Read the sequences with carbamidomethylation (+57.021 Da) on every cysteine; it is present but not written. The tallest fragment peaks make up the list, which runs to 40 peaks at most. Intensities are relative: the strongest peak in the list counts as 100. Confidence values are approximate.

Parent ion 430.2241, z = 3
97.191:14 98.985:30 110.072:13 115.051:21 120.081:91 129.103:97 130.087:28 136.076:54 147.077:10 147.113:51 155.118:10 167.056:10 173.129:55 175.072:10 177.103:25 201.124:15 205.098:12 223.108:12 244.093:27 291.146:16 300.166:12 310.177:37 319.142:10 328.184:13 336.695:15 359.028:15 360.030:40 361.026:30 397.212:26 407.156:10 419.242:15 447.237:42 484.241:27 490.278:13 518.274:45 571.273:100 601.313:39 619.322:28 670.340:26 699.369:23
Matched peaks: 571.27 (y5) | 129.10 (y1-H2O) | 120.08 (immonium F) | 173.13 (internal-TV-CO) | 136.08 (immonium Y) | 147.11 (y1) | 518.27 (b6) | 447.24 (b5) | 601.31 (b7-H2O) | 310.18 (y2) | 130.09 (y1-NH3) | 619.32 (b7) | 484.24 (y4) | 670.34 (y6) | 397.21 (y3) | 177.10 (internal-GF-CO) | 115.05 (internal-GG) | 201.12 (internal-TV) | 419.24 (a5) | 490.28 (a6) | 205.10 (internal-GF) | 300.17 (b4) | 147.08 (y2-NH3++) | 175.07 (internal-SS) | 319.14 (internal-GGGF)
Hits: {"KGGGFATVSSSYK": "very high"}
Modifications: none
Molecular formula: C57H89N15O19
Matched intensity: 76%
Backbone bonds with an ion: 9 of 12
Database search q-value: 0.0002
Measured neutral mass: 1287.650 Da
Residues the ladder does not order: K1-G4

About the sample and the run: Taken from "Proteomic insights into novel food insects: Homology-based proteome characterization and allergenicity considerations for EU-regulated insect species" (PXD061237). Recorded for this sample: material: dried whole insect powder. The digest was prepared with trypsin. Spectra were acquired on Q Exactive HF.